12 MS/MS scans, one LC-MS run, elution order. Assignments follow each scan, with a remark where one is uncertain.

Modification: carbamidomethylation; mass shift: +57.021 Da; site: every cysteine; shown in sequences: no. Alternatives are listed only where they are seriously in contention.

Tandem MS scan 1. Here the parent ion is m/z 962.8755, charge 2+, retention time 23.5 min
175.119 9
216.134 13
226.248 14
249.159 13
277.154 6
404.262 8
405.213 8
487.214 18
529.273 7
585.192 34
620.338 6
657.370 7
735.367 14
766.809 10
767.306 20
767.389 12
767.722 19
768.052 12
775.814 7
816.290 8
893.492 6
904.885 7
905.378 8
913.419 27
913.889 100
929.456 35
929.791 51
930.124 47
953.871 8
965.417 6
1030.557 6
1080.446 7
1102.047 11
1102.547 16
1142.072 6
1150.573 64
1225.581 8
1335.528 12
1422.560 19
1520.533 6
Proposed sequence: YLQSGS[Phospho]EDDDDTDTKR
Certainty: 85%
Close rivals: YLQS[Phospho]GSEDDDDTDTKR - 15%
Mods: phosphorylation on S6
Molecular formula: C73H114N21O38P
Intensity explained: 34%
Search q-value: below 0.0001
Neutral mass: 1923.736 Da
Fragment matches for the first candidate:
- y1+ +R, 175.119
- y3+ +TK, 404.262
- y5+ +TD, 620.338
- y6+ +D, 735.367
- y8+ +DD, 965.417
- y9+ +D, 1080.446
- y13+, 1520.533
- b2+ +YL, 277.154
- b3+ +Q, 405.213
- y12-H3PO4+, 1335.528
- y13-H3PO4+, 1422.560
- y14-H3PO4++, 775.814
- y14-NH3++, 816.290
- a2+, 249.159
- precursor-H3PO4++, 913.889
- precursor-H2O++, 953.871

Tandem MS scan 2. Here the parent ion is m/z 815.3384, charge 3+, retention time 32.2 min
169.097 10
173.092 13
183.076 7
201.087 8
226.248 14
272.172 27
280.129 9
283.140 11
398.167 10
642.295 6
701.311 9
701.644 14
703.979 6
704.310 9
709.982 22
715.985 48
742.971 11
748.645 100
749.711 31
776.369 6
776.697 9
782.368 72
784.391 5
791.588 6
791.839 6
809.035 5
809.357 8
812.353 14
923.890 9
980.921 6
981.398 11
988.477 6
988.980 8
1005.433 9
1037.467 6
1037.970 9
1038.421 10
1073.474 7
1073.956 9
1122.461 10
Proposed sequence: EAPANDTDNTS[Phospho]ETEDQKELEK
Certainty: 40%
Close rivals: EAPANDTDNTSET[Phospho]EDQKELEK - 25%; EAPANDTDNT[Phospho]SETEDQKELEK - 15%; EAPANDT[Phospho]DNTSETEDQKELEK - 10%
Neutral mass: 2442.993 Da
Fragment matches for the first candidate:
- y15++, 923.890
- y16++ +D, 981.398
- y17++ +N, 1038.421
- y18++ +A, 1073.956
- y19++ +P, 1122.461
- y19+++, 748.645
- b2+ +EA, 201.087
- y19-H3PO4++, 1073.474
- b2-H2O+, 183.076
- b3-H2O+, 280.129
- a2+, 173.092

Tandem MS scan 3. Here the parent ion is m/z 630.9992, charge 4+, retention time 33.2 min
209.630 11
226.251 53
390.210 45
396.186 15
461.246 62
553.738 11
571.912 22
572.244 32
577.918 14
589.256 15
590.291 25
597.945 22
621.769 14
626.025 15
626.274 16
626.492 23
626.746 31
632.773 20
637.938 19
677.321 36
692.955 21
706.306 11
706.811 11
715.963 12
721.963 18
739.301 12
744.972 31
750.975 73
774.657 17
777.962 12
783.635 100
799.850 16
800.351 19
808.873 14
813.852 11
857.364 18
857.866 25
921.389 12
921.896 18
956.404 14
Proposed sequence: TAS[Phospho]SSDHESQFSAAEDEEDSRR
Certainty: 25%
Close rivals: TASS[Phospho]SDHESQFSAAEDEEDSRR - 25%; TASSS[Phospho]DHESQFSAAEDEEDSRR - 20%; T[Phospho]ASSSDHESQFSAAEDEEDSRR - 20%
Neutral mass: 2519.968 Da
Fragment matches for the first candidate:
- y3++ +SRR, 209.630
- y6++ +EED, 396.186
- y9++ +AED, 553.738
- y10++ +A, 589.256
- y11++ +S, 632.773
- y12++ +F, 706.306
- y14++ +SQ, 813.852
- y20+++, 783.635
- precursor-H2O++++, 626.492
- precursor-NH3++++, 626.746
- y12++ isotope, 706.811

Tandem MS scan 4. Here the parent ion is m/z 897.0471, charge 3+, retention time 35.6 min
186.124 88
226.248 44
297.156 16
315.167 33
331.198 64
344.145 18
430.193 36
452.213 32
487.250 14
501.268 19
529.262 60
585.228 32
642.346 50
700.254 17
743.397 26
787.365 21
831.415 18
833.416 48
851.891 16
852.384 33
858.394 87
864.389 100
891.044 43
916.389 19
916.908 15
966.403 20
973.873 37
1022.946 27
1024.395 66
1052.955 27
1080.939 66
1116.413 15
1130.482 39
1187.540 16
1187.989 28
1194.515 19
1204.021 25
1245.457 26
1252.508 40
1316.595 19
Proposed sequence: GKEDVITGEEEEKEEESADSS[Phospho]PSK
Certainty: 80%
Close rivals: GKEDVITGEEEEKEEESADS[Phospho]SPSK - 15%
Neutral mass: 2688.119 Da
Fragment matches for the first candidate:
- y3+ +PSK, 331.198
- y5+ +SS[Phospho], 585.228
- y6+ +D, 700.254
- y10+, 1116.413
- y11+ +E, 1245.457
- y17++, 973.873
- y18++ +T, 1024.395
- y19++ +I, 1080.939
- y20++ +V, 1130.482
- y21++ +D, 1187.989
- y22++ +E, 1252.508
- b2+ +GK, 186.124
- b3+ +E, 315.167
- b4+ +D, 430.193
- b5+ +V, 529.262
- b6+ +I, 642.346
- b7+ +T, 743.397
- b11+, 1187.540
- b12+ +E, 1316.595
- b14++ +KE, 787.365
- b15++ +E, 851.891
- b19++, 1052.955
- y5-H3PO4+, 487.250
- b3-H2O+, 297.156
- a5+, 501.268
- precursor-H3PO4+++, 864.389
- precursor-H2O+++, 891.044
- internal EDV, 344.145

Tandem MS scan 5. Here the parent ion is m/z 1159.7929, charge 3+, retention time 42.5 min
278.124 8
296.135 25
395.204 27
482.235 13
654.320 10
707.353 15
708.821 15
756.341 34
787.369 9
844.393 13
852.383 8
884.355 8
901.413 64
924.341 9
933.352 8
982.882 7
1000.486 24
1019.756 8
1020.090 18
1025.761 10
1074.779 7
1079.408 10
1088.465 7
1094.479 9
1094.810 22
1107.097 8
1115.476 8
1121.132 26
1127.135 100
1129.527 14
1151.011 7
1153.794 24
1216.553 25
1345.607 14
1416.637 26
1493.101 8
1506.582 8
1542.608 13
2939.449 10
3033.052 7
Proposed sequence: ASHVSTAT[Phospho]DEGS[Phospho]TAENEDVAESEVGGGSSSNHAK
Certainty: 60%
Close rivals: ASHVSTAT[Phospho]DEGST[Phospho]AENEDVAESEVGGGSSSNHAK - 25%
Neutral mass: 3476.357 Da
Fragment matches for the first candidate:
- y8+, 787.369
- y9+ +G, 844.393
- y10+ +G, 901.413
- y11+ +V, 1000.486
- y12+ +E, 1129.527
- y13+ +S, 1216.553
- y14+ +E, 1345.607
- y15+ +A, 1416.637
- y15++, 708.821
- y32+++, 1107.097
- b3+ +ASH, 296.135
- b4+ +V, 395.204
- b5+ +S, 482.235
- b7+ +TA, 654.320
- b10+ +T[Phospho]DE, 1079.408
- y30-H3PO4++, 1493.101
- b3-H2O+, 278.124
- b9-H3PO4+, 852.383
- b15-H3PO4+, 1506.582
- precursor-H3PO4+++, 1127.135
- precursor-H2O+++, 1153.794

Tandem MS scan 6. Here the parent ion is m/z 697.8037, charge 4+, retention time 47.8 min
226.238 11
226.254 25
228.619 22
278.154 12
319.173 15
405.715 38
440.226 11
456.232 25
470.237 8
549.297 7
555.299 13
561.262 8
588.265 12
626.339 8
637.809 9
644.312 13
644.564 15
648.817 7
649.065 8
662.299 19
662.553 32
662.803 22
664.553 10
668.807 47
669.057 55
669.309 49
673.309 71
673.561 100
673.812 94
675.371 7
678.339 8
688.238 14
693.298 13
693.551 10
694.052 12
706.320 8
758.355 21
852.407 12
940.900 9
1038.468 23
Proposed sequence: SSSECHPLPRPPTS[Phospho]PTS[Phospho]PSAVHGSR
Certainty: 75%
Neutral mass: 2787.186 Da
Fragment matches:
- y3+ +GSR, 319.173
- y4+ +H, 456.232
- y4++, 228.619
- y5+ +V, 555.299
- y5++, 278.154
- y6+ +A, 626.339
- y8++ +PS, 405.715
- y11++ +PTS[Phospho], 588.265
- b6+, 688.238
- y9-H3PO4++, 440.226
- b14-H3PO4++, 758.355
- b17-H3PO4++, 940.900
- precursor-H2O++++, 693.298
- precursor-NH3++++, 693.551

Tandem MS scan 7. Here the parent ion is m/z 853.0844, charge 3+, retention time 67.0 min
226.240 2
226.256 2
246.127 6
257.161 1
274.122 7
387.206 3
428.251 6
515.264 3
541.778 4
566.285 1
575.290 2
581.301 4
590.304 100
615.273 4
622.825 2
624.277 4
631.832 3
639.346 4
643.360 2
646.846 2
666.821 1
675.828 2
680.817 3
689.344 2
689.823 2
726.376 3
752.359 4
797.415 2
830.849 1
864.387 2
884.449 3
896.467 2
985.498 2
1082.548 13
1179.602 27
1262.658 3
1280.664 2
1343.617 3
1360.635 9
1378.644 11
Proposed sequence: CLLQKPSS[Phospho]PSSLPPTSASPNPPSK
Certainty: 65%
Close rivals: CLLQKPS[Phospho]SPSSLPPTSASPNPPSK - 20%; CLLQKPSSPS[Phospho]SLPPTSASPNPPSK - 10%
Neutral mass: 2556.231 Da
Fragment matches for the first candidate:
- y4+, 428.251
- y6+ +PN, 639.346
- y7+ +S, 726.376
- y8+ +A, 797.415
- y9+ +S, 884.449
- y10+ +T, 985.498
- y11+ +P, 1082.548
- y11++, 541.778
- y12+ +P, 1179.602
- y12++, 590.304
- y13++ +L, 646.846
- b2+ +CL, 274.122
- b3+ +L, 387.206
- b4+ +Q, 515.264
- b5+ +K, 643.360
- b12+, 1378.644
- b12++, 689.823
- y12-H2O++, 581.301
- b8-H3PO4+, 896.467
- b11-H2O++, 624.277
- b12-H3PO4+, 1280.664
- b12-H2O+, 1360.635
- b12-H2O++, 680.817
- a2+, 246.127
- internal QK, 257.161

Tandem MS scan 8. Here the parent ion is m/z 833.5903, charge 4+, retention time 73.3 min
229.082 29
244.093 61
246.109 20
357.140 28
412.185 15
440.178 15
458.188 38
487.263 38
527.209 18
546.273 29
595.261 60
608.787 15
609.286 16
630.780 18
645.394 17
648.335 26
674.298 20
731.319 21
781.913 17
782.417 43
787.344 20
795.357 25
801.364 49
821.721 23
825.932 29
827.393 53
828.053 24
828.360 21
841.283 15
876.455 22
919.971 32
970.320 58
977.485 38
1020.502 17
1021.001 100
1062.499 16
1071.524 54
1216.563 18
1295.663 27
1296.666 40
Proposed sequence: DHYDM[Oxidation]YEPEANTM[Oxidation]LQNSAPGS[Phospho]PFHPAGSR
Certainty: 90%
Mods: oxidation on M5, oxidation on M13 and phosphorylation on S21
Molecular formula: C138H200N39O52PS2
Intensity explained: 22%
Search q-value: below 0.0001
Neutral mass: 3330.332 Da
Fragment matches:
- y5+, 487.263
- y11++, 595.261
- y12++ +A, 630.780
- y13++ +S, 674.298
- y14++ +N, 731.319
- b6+, 841.283
- b7+ +E, 970.320
- y11-H3PO4++, 546.273
- internal PEAN, 412.185

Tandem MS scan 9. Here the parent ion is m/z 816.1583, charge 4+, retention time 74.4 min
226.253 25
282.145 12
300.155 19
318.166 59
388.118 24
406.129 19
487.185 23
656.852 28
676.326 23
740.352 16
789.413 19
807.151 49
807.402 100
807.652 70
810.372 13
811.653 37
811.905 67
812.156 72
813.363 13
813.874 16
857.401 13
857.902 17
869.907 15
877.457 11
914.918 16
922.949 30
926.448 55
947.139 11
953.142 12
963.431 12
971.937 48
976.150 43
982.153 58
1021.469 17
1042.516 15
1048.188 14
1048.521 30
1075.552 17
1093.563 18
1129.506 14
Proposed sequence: ASPSQNRS[Phospho]PQNLHQLLPPPRPLSSSSSPTT
Certainty: 25%
Close rivals: AS[Phospho]PSQNRSPQNLHQLLPPPRPLSSSSSPTT - 25%; ASPS[Phospho]QNRSPQNLHQLLPPPRPLSSSSSPTT - 5%
Neutral mass: 3260.604 Da
Fragment matches for the first candidate:
- y3+ +PTT, 318.166
- b14++, 813.363
- b15++ +L, 869.907
- b16++ +L, 926.448
- b26+++, 953.142
- b27+++ +S, 982.153
- b29+++ +PT, 1048.188
- y3-H2O+, 300.155
- b16-H3PO4++, 877.457
- precursor-H2O++++, 811.653
- precursor-NH3++++, 811.905
- precursor-NH3++++ isotope, 812.156
- b29+++ isotope, 1048.521

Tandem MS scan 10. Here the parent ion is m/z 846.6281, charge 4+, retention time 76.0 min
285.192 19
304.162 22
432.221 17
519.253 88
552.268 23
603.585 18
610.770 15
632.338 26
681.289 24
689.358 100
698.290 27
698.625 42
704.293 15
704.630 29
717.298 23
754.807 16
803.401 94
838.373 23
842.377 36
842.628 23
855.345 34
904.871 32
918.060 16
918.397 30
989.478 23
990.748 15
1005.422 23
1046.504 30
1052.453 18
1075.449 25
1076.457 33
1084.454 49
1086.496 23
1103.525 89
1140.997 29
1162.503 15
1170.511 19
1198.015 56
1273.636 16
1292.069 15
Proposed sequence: HRSPS[Phospho]PM[Oxidation]ASSNLM[Oxidation]SNVSNTGLGGWNGLSQER
Certainty: 40%
Close rivals: HRS[Phospho]PSPM[Oxidation]ASSNLM[Oxidation]SNVSNTGLGGWNGLSQER - 35%; HRSPSPM[Oxidation]ASS[Phospho]NLM[Oxidation]SNVSNTGLGGWNGLSQER - 10%; HRSPSPM[Oxidation]AS[Phospho]SNLM[Oxidation]SNVSNTGLGGWNGLSQER - 10%
Neutral mass: 3382.483 Da
Fragment matches for the first candidate:
- y2+ +ER, 304.162
- y3+ +Q, 432.221
- y4+ +S, 519.253
- y5+ +L, 632.338
- y6+ +G, 689.358
- y7+ +N, 803.401
- y8+ +W, 989.478
- y9+ +G, 1046.504
- y10+ +G, 1103.525
- y10++, 552.268
- y12+ +GL, 1273.636
- b12++, 681.289
- b13++ +M[Oxidation], 754.807
- b15++ +SN, 855.345
- b16++ +V, 904.871
- b16+++, 603.585
- b18++ +SN, 1005.422
- b19+++ +T, 704.293
- b20++ +G, 1084.454
- b21++ +L, 1140.997
- b23++ +GG, 1198.015
- b26+++ +WNG, 918.060
- y10-NH3+, 1086.496
- b20-H2O++, 1075.449
- precursor-NH3++++, 842.377
- b19+++ isotope, 704.630
- precursor-NH3++++ isotope, 842.628
- b26+++ isotope, 918.397

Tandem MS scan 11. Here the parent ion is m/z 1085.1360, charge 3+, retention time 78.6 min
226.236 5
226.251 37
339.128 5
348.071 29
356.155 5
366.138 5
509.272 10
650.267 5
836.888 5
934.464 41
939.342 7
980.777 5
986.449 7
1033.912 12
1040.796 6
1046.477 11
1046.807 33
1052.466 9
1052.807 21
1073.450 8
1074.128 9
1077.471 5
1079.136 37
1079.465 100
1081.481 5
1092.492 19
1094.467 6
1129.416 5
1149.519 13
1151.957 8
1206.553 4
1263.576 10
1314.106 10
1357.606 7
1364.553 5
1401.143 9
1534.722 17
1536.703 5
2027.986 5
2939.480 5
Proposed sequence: QSSASS[Phospho]TNINPDYHHPSGPFDPNVDSFGAK
Certainty: 15%
Close rivals: QSSAS[Phospho]STNINPDYHHPSGPFDPNVDSFGAK - 15%; QS[Phospho]SASSTNINPDYHHPSGPFDPNVDSFGAK - 10%; QSS[Phospho]ASSTNINPDYHHPSGPFDPNVDSFGAK - 10%
Neutral mass: 3252.386 Da
Fragment matches for the first candidate:
- y5+, 509.272
- y9+, 934.464
- y15+, 1534.722
- y18++ +YHH, 986.449
- y20++ +PD, 1092.492
- y21++ +N, 1149.519
- b4-H2O+, 356.155
- b9-NH3+, 939.342
- b21-NH3++, 1151.957
- b25-NH3++, 1364.553
- precursor-H3PO4+++, 1052.466
- precursor-H2O+++, 1079.136
- precursor-NH3+++, 1079.465
- internal PDYHH, 650.267
- precursor-H3PO4+++ isotope, 1052.807

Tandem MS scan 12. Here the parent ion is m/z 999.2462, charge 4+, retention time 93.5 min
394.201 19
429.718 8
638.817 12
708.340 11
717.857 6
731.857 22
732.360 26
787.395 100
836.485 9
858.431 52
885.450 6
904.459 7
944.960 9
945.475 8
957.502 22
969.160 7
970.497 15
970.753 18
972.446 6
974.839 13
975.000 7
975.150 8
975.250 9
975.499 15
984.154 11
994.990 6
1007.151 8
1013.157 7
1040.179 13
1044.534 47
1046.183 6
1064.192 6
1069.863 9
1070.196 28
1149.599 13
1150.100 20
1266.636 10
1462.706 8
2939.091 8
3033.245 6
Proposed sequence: VSANHQAPVKDEWPSIEKPLAPSTS[Phospho]SLSVAPAESEVR
Certainty: 30%
Close rivals: VSANHQAPVKDEWPSIEKPLAPSTSS[Phospho]LSVAPAESEVR - 25%; VSANHQAPVKDEWPSIEKPLAPS[Phospho]TSSLSVAPAESEVR - 20%; VSANHQAPVKDEWPSIEKPLAPST[Phospho]SSLSVAPAESEVR - 10%
Neutral mass: 3992.956 Da
Fragment matches for the first candidate:
- y7+, 787.395
- y7++, 394.201
- y8+ +A, 858.431
- y8++, 429.718
- y9+ +V, 957.502
- y10+ +S, 1044.534
- y24++, 1266.636
- b7+, 708.340
- b9+ +PV, 904.459
- b12++ +KDE, 638.817
- b13+ +W, 1462.706
- b13++, 731.857
- b17++, 944.960
- b21++, 1149.599
- b27+++, 984.154
- b28+++ +S, 1013.157
- b29+++ +V, 1046.183
- b30+++ +A, 1069.863
- precursor-NH3++++, 994.990
- b13++ isotope, 732.360
- b30+++ isotope, 1070.196
- b21++ isotope, 1150.100

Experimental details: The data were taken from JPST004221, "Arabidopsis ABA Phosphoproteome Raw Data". Species sampled: Arabidopsis thaliana. Recorded for this sample: strain: Col-0; genotype: wild type; material: shoot; treatment: abscisic acid (ABA); dose: 50 µM; time: 90 min; extract: phosphopeptide enrichment (HAMMOC). Proteolytic enzyme: trypsin. Instrument: Q Exactive, HCD.